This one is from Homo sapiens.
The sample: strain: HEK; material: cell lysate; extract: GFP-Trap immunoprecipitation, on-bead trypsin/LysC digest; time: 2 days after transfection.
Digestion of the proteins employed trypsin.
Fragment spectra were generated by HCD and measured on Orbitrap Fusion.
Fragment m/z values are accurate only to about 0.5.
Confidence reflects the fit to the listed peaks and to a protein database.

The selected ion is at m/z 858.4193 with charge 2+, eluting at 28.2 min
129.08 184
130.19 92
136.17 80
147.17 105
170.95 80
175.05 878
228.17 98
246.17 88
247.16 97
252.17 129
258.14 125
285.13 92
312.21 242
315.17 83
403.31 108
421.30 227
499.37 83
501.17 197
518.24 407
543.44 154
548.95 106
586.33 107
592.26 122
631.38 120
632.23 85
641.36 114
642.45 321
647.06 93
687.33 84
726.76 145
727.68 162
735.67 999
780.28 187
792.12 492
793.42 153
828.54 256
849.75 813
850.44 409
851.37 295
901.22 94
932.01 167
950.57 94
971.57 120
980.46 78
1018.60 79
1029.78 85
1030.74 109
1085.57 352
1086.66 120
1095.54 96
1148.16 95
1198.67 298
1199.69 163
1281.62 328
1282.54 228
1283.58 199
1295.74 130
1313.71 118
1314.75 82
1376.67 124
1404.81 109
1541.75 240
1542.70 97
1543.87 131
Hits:
1) MDRDLPSFTQNVHR 99%
Modified residues: none; Molecular formula: C72H114N24O23S; Theoretical neutral mass: 1714.8209 Da; Matched intensity: 46%; Bonds covered: 6 of 13; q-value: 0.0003; Protein's organism: Homo sapiens; Precursor neutral mass: 1714.824 Da; Order not fixed by the main ion series: M1-D2, P6-V12
What each peak is:
| m/z | ion |
|---|---|
| 175.05 | y1+ |
| 312.21 | y2+ |
| 1085.57 | y9+ |
| 543.44 | y9++ |
| 1198.67 | y10+ |
| 1313.71 | y11+ |
| 735.67 | y12++ |
| 247.16 | b2+ |
| 403.31 | b3+ |
| 518.24 | b4+ |
| 631.38 | b5+ |
| 1404.81 | b12+ |
| 1541.75 | b13+ |
| 501.17 | b4-NH3+ |
| 1376.67 | a12+ |
| 849.75 | prec-H2O++ |
| 1086.66 | y9+ 13C |
| 1199.69 | y10+ 13C |
| 1314.75 | y11+ 13C |
| 1542.70 | b13+ 13C |